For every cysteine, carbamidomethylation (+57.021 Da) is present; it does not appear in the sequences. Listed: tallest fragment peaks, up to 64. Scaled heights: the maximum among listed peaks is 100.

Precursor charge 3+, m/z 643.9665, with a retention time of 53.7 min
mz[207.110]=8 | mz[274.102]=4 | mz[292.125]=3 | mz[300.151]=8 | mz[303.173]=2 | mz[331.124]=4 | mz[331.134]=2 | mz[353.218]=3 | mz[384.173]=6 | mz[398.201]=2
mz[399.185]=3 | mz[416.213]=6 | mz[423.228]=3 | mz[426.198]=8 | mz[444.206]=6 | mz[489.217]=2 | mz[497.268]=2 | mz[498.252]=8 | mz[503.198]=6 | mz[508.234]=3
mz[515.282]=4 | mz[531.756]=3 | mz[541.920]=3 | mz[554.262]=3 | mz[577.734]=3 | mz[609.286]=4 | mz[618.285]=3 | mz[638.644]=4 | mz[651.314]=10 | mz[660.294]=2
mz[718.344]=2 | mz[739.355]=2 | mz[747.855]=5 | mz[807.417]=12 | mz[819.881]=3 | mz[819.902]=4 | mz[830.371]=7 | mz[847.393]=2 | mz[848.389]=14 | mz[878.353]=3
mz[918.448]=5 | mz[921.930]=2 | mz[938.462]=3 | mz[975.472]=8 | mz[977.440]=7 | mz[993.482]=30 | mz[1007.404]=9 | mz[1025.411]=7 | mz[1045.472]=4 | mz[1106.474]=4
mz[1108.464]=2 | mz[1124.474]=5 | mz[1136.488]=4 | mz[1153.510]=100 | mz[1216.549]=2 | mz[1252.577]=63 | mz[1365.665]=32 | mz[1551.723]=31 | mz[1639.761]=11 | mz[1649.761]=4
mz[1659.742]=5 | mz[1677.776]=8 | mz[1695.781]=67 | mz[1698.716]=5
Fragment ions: 1153.510 (y9) | 1695.781 (y15) | 1252.577 (y10) | 1365.665 (y11) | 1551.723 (y13) | 993.482 (y8) | 848.389 (y15++) | 807.417 (y6) | 651.314 (y5) | 1677.776 (y15-H2O) | 975.472 (y8-H2O) | 207.110 (a2) | 503.198 (int. CGER) | 747.855 (y12++) | 918.448 (y7-H2O) | 1136.488 (y9-NH3) | 274.102 (int. SGE) | 331.124 (int. GSGE) | 618.285 (y10-NH3++) | 554.262 (y4) | 819.881 (y14++) | 292.125 (b3) | 423.228 (y3) | 921.930 (y16++) | 660.294 (b7-H2O)
Peptide: SFGSGELVCGERPMFEK (firm)
Monoisotopic mass: 1928.8761 Da; Explained intensity: 71%; Cleavages seen: 13 of 16; Observed mass: 1928.878 Da

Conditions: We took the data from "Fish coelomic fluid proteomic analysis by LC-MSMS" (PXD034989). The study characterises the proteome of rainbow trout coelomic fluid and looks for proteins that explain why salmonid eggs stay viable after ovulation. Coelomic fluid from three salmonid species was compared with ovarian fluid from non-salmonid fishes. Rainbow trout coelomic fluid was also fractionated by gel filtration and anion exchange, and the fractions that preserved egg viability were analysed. Digestion protease: trypsin. Acquisition instrument: timsTOF Pro.